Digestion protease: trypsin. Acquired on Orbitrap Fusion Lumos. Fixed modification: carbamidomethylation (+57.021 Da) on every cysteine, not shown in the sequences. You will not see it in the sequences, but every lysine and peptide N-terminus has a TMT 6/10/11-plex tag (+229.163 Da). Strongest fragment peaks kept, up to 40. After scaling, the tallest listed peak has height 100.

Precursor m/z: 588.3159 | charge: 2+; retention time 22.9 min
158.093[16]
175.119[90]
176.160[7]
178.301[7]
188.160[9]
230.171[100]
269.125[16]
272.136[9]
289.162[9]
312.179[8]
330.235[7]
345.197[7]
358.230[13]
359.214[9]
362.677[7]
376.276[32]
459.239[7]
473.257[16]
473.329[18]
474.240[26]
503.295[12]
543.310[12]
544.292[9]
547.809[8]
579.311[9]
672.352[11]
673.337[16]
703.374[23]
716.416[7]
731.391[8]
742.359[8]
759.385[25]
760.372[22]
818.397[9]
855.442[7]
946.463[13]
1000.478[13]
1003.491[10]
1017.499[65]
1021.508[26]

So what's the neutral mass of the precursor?
First m/z − 1.00728, then × 2: 1174.617 Da.

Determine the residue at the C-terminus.
Arginine [R].

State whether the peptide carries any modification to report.
No modification to report.

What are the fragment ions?
y1-17 158.093 | y1 175.119 | whole tag 230.171 | a1 330.235 | b1 358.230 | b2 473.257 | y4 503.295 | b3 544.292 | precursor-18^2+ 579.311 | b4 673.337 | y6 703.374 | b5-18 742.359 | b5 760.372 | y7 818.397 | b6-18 855.442

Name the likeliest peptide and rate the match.
QDAESLQR - 99%

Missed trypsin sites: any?
No missed cleavages.

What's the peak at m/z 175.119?
m/z 175.119 is assigned as y1, that is, the last residue (R), charge 1+.

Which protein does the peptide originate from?
Farnesyl pyrophosphate synthase (Fdps, Q920E5), residues 77 to 84.

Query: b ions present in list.
b1, b2, b3, b4 and b5.